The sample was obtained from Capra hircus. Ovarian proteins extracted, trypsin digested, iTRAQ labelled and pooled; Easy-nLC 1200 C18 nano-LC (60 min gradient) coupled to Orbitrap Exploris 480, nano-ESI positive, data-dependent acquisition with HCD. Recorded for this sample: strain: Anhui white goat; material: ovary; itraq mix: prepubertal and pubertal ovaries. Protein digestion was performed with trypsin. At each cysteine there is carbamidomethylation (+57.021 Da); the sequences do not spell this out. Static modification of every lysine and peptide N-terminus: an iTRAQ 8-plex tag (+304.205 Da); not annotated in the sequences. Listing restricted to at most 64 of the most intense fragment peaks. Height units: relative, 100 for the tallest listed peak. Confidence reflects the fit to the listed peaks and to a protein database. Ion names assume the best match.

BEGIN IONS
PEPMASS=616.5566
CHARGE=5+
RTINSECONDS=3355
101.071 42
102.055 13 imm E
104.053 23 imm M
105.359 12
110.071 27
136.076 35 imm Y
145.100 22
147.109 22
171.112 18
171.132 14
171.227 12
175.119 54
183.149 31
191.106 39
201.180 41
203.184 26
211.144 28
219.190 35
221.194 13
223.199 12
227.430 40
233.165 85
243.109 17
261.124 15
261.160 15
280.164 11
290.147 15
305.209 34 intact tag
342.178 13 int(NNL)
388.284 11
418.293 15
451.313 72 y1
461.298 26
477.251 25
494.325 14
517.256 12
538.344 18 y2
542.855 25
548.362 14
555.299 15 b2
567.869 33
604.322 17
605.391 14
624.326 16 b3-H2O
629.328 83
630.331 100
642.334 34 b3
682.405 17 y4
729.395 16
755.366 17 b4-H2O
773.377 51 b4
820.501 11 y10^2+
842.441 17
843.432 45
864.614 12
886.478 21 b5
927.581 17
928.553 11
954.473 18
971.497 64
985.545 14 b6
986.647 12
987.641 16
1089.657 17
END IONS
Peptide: SYSMIVNNLLKPISVEGSSK
Confidence: 0.90
Theoretical neutral mass: 3077.7563 Da; Mass error: -3.1 ppm; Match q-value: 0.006; From protein: Calcyclin-binding protein (CACYBP, A0A452FJL5); Taxon: Capra hircus; Residues the ladder does not order: S1-Y2, N7-L10, K11-E16, G17-S18